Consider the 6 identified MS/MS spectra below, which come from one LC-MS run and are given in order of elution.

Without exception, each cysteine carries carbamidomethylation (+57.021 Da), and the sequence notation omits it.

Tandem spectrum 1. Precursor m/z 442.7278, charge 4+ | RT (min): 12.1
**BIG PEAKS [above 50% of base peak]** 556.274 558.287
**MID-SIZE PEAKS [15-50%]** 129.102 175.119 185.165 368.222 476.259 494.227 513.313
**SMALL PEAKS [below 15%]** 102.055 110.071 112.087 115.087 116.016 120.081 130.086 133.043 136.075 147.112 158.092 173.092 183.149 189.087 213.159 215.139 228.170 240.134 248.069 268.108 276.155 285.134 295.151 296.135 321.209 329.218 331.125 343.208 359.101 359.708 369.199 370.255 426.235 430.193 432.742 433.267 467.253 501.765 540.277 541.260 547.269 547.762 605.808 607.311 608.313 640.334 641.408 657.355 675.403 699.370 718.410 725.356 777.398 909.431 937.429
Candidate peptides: {"KVTNDVCSEPLRGHR": "almost certain"}
Elemental formula: C72H122N26O24S; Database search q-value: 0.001; Protein match: Latent-transforming growth factor beta-binding protein 2 (LTBP2, Q14767); Stretches of unproven order: N4-D5, P10-R12, G13-H14
Peaks accounted for:
mz,ion
102.055,E immonium
110.071,H immonium
112.087,R-NH3 immonium
133.043,C(cam) immonium
158.092,y1-NH3
175.119,y1
228.170,b2
248.069,internal CS
295.151,y2-NH3
329.218,b3
331.125,internal TND
359.708,y6-NH3^2+
368.222,y6^2+
369.199,y3
426.235,b4-NH3
430.193,internal VTND
432.742,y7^2+
467.253,y8-H2O^2+
476.259,y8^2+
540.277,b5-H2O
541.260,b5-NH3
547.269,y14^3+
547.762,y9-NH3^2+
556.274,y9^2+
558.287,b5
605.808,y10^2+
640.334,b6-NH3
657.355,b6
718.410,y6-NH3

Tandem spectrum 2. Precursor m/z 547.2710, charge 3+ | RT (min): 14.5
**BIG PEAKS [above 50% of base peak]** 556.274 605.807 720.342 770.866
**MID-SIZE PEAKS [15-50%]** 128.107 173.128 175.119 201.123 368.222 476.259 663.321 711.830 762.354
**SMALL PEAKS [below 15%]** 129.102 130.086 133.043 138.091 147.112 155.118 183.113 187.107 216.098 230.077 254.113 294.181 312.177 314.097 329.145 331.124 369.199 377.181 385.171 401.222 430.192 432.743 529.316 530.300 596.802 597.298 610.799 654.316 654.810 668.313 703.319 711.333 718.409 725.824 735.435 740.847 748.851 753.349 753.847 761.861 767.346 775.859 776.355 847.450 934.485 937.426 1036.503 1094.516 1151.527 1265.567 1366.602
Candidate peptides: {"VTNDVCSEPLRGHR": "almost certain"}
Elemental formula: C66H110N24O23S; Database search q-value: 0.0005; Protein match: Latent-transforming growth factor beta-binding protein 2 (LTBP2, Q14767); Stretches of unproven order: P9-R11
Peaks accounted for:
mz,ion
133.043,C(cam) immonium
173.128,a2
175.119,y1
183.113,b2-H2O
201.123,b2
216.098,internal TN
230.077,internal ND
312.177,y2
329.145,internal NDV
331.124,internal TND
368.222,y6^2+
369.199,y3
430.192,b4
432.743,y7^2+
476.259,y8^2+
556.274,y9^2+
596.802,y10-H2O^2+
597.298,y10-NH3^2+
605.807,y10^2+
654.316,y11-H2O^2+
654.810,y11-NH3^2+
663.321,y11^2+
711.333,y12-H2O^2+
711.830,y12-NH3^2+
718.409,y6-NH3
720.342,y12^2+
735.435,y6
761.861,y13-H2O^2+
762.354,y13-NH3^2+
770.866,y13^2+
847.450,y7-NH3
934.485,y8-NH3
1094.516,y9-NH3

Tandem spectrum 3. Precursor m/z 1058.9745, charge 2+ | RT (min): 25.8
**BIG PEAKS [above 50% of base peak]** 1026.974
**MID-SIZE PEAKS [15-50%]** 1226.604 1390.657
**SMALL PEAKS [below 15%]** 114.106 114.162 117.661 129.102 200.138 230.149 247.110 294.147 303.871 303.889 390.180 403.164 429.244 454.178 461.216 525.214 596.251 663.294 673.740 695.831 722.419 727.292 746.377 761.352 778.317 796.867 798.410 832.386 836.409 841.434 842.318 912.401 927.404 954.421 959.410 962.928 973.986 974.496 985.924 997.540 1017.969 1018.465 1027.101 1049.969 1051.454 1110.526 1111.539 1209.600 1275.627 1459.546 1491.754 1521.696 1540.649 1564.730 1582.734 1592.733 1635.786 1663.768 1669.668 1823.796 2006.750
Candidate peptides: {"AKLAEQAERYDDMAACM(ox)K": "almost certain"}
Elemental formula: C86H141N25O31S3; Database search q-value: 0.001; Protein match: 14-3-3 protein zeta/delta (YWHAZ, P63104); Stretches of unproven order: A1-K2, L3-E8, Y10-D11
Peaks accounted for:
mz,ion
129.102,y1-H2O
200.138,b2
230.149,y2-CH4SO
294.147,y2
390.180,y3-CH4SO
454.178,y3
461.216,y4-CH4SO
525.214,y4
596.251,y5
663.294,y6-CH4SO
695.831,b12^2+
727.292,y6
761.352,b13^2+
778.317,y7-CH4SO
796.867,b14^2+
832.386,b15^2+
841.434,b8
842.318,y7
912.401,b16^2+
927.404,y16-CH4SO^2+
959.410,y16^2+
985.924,b17^2+
997.540,b9
1026.974,prec-CH4SO^2+
1049.969,prec-H2O^2+
1275.627,b11
1390.657,b12
1521.696,b13
1540.649,y13-CH4SO
1564.730,a14
1592.733,b14
1663.768,b15
1823.796,b16

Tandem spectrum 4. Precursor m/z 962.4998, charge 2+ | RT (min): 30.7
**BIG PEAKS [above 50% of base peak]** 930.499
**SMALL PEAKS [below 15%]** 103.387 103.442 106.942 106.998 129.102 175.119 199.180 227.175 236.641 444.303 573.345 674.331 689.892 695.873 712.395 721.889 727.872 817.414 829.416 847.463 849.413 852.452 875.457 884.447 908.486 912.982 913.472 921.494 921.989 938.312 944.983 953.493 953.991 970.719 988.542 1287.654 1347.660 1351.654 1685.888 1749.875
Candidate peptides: {"ILAGDKNYITM(ox)DELRR": "almost certain"}
Elemental formula: C82H138N24O27S; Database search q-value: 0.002; Protein match: Alpha-actinin-1 (ACTN1, P12814); Stretches of unproven order: A3-D5, K6-N7, T10-D12, L14-R15
Peaks accounted for:
mz,ion
175.119,y1
199.180,a2
227.175,b2
444.303,y3
573.345,y4
695.873,y11-CH4SO^2+
712.395,b7
727.872,y11^2+
817.414,y14-CH4SO^2+
847.463,a8
849.413,y14^2+
875.457,b8
930.499,prec-CH4SO^2+
953.493,prec-H2O^2+
953.991,prec-NH3^2+
988.542,b9
1287.654,b12-CH4SO
1351.654,b12
1685.888,b15-CH4SO
1749.875,b15

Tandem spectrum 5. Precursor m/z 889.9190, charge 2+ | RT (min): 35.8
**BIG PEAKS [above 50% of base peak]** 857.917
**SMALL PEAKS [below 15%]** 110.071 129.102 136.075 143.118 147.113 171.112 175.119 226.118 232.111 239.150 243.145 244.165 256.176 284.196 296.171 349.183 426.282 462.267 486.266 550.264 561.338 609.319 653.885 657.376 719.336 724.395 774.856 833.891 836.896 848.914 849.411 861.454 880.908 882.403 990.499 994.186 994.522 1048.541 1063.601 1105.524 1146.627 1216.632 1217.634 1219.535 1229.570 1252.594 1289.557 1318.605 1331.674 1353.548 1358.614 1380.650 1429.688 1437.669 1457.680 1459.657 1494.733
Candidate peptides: {"VRGLPWSCSADEVM(ox)R": "highly likely"}
Elemental formula: C74H119N23O24S2; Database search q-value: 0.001; Protein match: Heterogeneous nuclear ribonucleoprotein H2 (HNRNPH2, P55795); Stretches of unproven order: V1-R2, G3-L4, P5-D11
Peaks accounted for:
mz,ion
175.119,y1
239.150,b2-NH3
256.176,b2
296.171,b3-NH3
426.282,b4
486.266,y4-CH4SO
550.264,y4
857.917,prec-CH4SO^2+
880.908,prec-H2O^2+
1229.570,b11
1289.557,y11-CH4SO
1353.548,y11
1358.614,b12
1429.688,a13
1457.680,b13
1459.657,y13-CH4SO
Likely co-fragmented peptide: ITQGQFDEHYVLSSR/2 at m/z 890.44, with y3 349.183, y4 462.267, y5 561.338, y6 724.395, y7 861.454, y8 990.499, y9 1105.524, b10 1219.535, y10 1252.594, b11 1318.605, y11 1380.650, y12 1437.669

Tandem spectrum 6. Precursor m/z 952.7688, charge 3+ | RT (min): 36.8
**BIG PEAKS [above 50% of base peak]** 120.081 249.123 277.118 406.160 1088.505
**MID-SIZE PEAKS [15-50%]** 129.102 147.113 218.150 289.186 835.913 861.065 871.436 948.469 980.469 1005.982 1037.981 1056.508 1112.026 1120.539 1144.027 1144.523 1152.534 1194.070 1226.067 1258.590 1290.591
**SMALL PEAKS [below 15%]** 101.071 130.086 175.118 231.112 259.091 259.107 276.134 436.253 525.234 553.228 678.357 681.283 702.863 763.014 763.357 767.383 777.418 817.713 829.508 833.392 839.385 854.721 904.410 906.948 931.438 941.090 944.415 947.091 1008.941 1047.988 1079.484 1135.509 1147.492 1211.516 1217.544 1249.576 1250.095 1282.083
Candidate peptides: {"FEEFQTDM(ox)AAHEERVNEVNQFAAK": "almost certain"}
Elemental formula: C123H182N34O43S; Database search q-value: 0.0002; Protein match: Spectrin alpha chain, non-erythrocytic 1 (SPTAN1, Q13813); Stretches of unproven order: F1-E2, E13-E17, N19-Q20
Peaks accounted for:
mz,ion
101.071,Q immonium
120.081,F immonium
129.102,y1-H2O
130.086,y1-NH3
147.113,y1
218.150,y2
249.123,a2
259.091,internal EE
259.107,b2-H2O
276.134,internal FQ
277.118,b2
289.186,y3
406.160,b3
436.253,y4
525.234,a4
553.228,b4
678.357,y6
681.283,b5
702.863,y12^2+
767.383,y13^2+
777.418,y7
817.713,y21^3+
835.913,y14^2+
871.436,y15^2+
906.948,y16^2+
931.438,prec-CH4SO^3+
947.091,prec-NH3^3+
948.469,y17-CH4SO^2+
980.469,y17^2+
1005.982,y18-CH4SO^2+
1037.981,y18^2+
1056.508,y19-CH4SO^2+
1088.505,y19^2+
1120.539,y20-CH4SO^2+
1144.027,y20-NH3^2+
1144.523,y20-NH3^2+ 13C
1152.534,y20^2+
1194.070,y21-CH4SO^2+
1217.544,y21-NH3^2+
1226.067,y21^2+
1258.590,y22-CH4SO^2+
1282.083,y22-NH3^2+
1290.591,y22^2+

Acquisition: Organism of origin: Homo sapiens. Conditions of this sample: material: right atrium biopsy; clinical group: mitral valve regurgitation; fraction: 1. Enzyme: trypsin. For these measurements the instrument was Q Exactive and fragmentation was done by HCD.